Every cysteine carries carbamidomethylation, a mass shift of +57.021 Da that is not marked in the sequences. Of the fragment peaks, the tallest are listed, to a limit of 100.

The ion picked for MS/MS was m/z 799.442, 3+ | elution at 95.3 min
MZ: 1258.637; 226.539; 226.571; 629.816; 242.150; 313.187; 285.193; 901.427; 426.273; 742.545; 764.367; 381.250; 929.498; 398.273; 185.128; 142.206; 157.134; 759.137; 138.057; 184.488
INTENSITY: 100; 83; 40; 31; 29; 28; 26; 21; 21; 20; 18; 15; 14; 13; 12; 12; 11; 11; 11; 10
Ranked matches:
- LAGAILLTSQGIPFLHAGQDFAR (confidence 90%)
PTMs: none | Matched intensity: 62% | Bond coverage: 8 of 22 | From protein: pullulanase (pulA, Q9XDB5) | Neutral mass: 2395.304 Da | Order taken from the database: L1-A2, L7-I12, P13-L15, A17-R23
Peak annotations: 157.134: a2, 185.128: b2, 242.150: b3, 285.193: a4, 313.187: b4, 398.273: a5, 426.273: b5, 629.816: y11²⁺, 764.367: y7, 901.427: y8, 929.498: y17²⁺, 1258.637: y11

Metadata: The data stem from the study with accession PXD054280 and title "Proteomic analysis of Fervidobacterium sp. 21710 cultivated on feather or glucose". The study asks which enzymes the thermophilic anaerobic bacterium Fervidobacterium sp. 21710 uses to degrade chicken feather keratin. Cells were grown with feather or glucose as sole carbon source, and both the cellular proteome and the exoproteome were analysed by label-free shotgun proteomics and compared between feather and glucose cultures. The sample: organism: Fervidobacterium sp; strain: DSM 21710; genome: CP126500. The peptides come from proteins digested with trypsin. Tandem mass spectra were obtained on Orbitrap Exploris 480.